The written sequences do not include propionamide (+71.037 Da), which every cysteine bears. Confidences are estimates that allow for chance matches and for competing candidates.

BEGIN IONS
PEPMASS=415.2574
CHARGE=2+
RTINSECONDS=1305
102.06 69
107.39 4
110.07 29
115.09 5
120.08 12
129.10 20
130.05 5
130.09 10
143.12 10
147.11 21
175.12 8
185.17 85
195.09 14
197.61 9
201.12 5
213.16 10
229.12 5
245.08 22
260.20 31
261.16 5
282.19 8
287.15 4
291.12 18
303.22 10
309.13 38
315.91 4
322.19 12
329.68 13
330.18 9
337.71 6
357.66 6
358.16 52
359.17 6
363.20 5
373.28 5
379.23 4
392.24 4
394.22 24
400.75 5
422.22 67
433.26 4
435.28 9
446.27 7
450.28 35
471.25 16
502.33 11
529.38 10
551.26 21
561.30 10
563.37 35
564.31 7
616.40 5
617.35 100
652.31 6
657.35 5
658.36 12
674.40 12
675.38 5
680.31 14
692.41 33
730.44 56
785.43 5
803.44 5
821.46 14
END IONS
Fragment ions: imm(E) at 102.06 | y1-H2O at 129.10 | y1-NH3 at 130.09 | y1 at 147.11 | a2 at 185.17 | b2 at 213.16 | y2 at 260.20 | int IDE at 358.16 | y3 at 373.28 | int IDEI at 471.25 | y4 at 502.33 | y5 at 617.35 | y6 at 730.44
Possible sequences:
- VIDEIIK 0.99
Formula: C38H68N8O12 | Calculated monoisotopic mass: 828.4957 Da | Precursor mass error: +5.5 ppm | Share of listed intensity explained: 43% | Cleavages seen: 6 of 6 | Order taken from the database: none

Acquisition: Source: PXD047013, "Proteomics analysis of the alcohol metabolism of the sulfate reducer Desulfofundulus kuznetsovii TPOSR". Taxon: Desulfofundulus sp. TPOSR. Sample conditions: strain: TPOSR (DSM 110707); genome: GCF_011393055.1; material: cells; treatment: lactate (20 mM) as electron donor; time: mid-exponential phase. Digestion protease: trypsin. Peptides were fragmented with HCD and the spectra were recorded on Orbitrap Exploris 480.